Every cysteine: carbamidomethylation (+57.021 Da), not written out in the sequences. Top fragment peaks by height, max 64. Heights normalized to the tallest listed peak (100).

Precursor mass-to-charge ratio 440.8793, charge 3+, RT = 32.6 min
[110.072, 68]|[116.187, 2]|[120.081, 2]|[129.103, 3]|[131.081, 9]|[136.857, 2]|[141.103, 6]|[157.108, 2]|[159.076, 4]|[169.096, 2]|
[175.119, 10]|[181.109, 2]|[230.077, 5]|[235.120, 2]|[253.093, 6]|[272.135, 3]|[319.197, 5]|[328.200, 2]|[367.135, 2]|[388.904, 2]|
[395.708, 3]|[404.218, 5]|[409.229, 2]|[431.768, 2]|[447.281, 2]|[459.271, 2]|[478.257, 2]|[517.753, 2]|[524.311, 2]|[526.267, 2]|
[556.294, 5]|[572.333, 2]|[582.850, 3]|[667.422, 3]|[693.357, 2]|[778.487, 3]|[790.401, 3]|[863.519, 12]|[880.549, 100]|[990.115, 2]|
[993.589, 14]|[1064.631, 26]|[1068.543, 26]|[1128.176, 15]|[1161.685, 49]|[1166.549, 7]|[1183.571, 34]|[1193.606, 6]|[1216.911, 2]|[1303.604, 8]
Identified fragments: 175.119: y1, 404.218: y6++, 1068.543: y8, 1183.571: y9, 253.093: b2, 367.135: b3, 157.108: y1-H2O, 556.294: y4-NH3, 693.357: y5-NH3, 790.401: y6-NH3, 395.708: y6-NH3++, 526.267: y8-NH3++, 1166.549: y9-NH3, 110.072: immonium H, 120.081: immonium F
Hits:
1. HDNFPHNQRR (highly likely, 90%)
Molecular formula: C55H81N23O16
Matched intensity: 37%
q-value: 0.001
Protein match: Translin-associated protein X (Tsnax, Q9JHB5)
Residues: 15-24
Species: Rattus norvegicus
Measured neutral mass: 1319.616 Da

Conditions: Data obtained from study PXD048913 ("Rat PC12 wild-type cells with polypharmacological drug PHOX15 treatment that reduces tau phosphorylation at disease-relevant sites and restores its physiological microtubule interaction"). Derived from Rattus norvegicus. The protease used was trypsin. Data were collected on Q Exactive.